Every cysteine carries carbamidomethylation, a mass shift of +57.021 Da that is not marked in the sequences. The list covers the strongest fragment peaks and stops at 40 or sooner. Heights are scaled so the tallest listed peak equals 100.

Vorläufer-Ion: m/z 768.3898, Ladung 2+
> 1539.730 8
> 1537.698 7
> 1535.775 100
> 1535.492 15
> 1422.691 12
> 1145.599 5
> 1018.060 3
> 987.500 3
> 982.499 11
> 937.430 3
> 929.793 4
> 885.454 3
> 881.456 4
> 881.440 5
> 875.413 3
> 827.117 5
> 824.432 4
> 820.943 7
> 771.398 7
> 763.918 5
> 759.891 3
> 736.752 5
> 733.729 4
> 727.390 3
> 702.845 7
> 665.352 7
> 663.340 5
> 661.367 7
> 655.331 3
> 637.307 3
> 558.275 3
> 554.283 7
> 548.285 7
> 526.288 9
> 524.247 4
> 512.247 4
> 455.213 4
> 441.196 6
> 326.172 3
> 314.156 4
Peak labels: 326.172 is b3, 441.196 is int PDEV, 455.213 is b4, 526.288 is a5, 548.285 is y4, 554.283 is b5, 655.331 is b6, 661.367 is y5, 702.845 is y12-18^2+, 824.432 is y6, 875.413 is b8, 881.456 is y7, 982.499 is y8, 1422.691 is y12, 1535.775 is precursor
Proposed peptides:
* LPDEVTGYLPFER	near certain, 99%
Modifications: none; Theoretical neutral mass: 1534.7668 Da; Precursor error: -1.1 ppm; Bond coverage: 8 of 12; Organism: Caulobacter vibrioides

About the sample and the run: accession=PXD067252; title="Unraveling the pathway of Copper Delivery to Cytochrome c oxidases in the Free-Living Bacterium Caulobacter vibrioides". Sample species: Caulobacter vibrioides NA1000. Conditions of this sample: strain: NA1000; material: whole cells. The digestion used trypsin. The instrument was timsTOF Pro.